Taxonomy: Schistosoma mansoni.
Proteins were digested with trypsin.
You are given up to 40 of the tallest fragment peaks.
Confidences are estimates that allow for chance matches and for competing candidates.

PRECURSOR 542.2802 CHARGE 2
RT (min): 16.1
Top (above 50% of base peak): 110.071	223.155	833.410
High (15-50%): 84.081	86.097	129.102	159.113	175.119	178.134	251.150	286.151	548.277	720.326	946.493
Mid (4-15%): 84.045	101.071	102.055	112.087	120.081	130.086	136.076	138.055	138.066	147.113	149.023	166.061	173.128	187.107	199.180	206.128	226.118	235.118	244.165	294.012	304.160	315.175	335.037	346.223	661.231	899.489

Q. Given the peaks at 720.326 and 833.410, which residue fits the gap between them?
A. Measured gap 113.084 versus residue mass 113.084: a match to leucine or isoleucine (L/I).

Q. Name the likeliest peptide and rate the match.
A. {"HIIGDTSGQR": "99%"}

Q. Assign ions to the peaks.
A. 175.119 is y1, 548.277 is y5, 720.326 is y7, 833.410 is y8, 946.493 is y9, 251.150 is b2, 286.151 is y2-17, 346.223 is b3-18, 223.155 is a2, 84.045 is immonium Q-17, 86.097 is immonium L/I, 101.071 is immonium Q, 110.071 is immonium H, 112.087 is immonium R-17

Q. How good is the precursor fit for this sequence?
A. Since the calculated m/z is 542.2807, the error works out to -0.9 ppm.

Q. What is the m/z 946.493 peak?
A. That's y9 at m/z 946.493, in other words the last 9 residues (IIGDTSGQR), charge 1+.

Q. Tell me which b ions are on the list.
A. b2.